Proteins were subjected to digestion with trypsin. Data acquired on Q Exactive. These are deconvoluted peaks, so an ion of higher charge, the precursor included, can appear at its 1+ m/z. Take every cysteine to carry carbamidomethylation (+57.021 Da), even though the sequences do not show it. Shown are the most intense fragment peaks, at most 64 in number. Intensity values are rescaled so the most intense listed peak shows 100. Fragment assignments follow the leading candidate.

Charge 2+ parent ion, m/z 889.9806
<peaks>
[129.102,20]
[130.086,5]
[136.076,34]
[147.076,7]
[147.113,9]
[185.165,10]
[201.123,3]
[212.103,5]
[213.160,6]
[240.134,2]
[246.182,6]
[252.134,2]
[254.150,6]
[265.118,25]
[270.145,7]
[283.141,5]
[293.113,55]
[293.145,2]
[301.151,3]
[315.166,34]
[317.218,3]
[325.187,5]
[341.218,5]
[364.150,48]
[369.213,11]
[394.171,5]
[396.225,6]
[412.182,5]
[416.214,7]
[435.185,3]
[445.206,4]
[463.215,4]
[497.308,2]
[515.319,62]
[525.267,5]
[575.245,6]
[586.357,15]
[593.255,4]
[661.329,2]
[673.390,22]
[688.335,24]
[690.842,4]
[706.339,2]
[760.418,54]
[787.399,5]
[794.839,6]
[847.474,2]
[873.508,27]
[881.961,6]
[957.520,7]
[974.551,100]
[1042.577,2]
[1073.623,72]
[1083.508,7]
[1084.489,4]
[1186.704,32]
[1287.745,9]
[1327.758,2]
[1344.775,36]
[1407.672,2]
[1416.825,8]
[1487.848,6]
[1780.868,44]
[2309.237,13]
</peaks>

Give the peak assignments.
147.113,y(1)
246.182,y(2)
317.218,y(3)
515.319,y(5)
586.357,y(6)
673.390,y(7)
760.418,y(8)
873.508,y(9)
974.551,y(10)
1073.623,y(11)
1186.704,y(12)
1287.745,y(13)
1344.775,y(14)
293.113,b(2)
364.150,b(3)
435.185,b(4)
593.255,b(6)
706.339,b(7)
129.102,y(1)-H2O
130.086,y(1)-NH3
497.308,y(5)-H2O
957.520,y(10)-NH3
1327.758,y(14)-NH3
575.245,b(6)-H2O
688.335,b(7)-H2O
787.399,b(8)-H2O
265.118,a(2)
185.165,int(LV-CO)
201.123,int(VT)
213.160,int(LV)
252.134,int(APT-H2O)
270.145,int(APT)
301.151,int(AAGT)
369.213,int(PTAV)
136.076,imm. Y

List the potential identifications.
YEAAGTLVTLSSAPTAVK
Posterior probability: 99%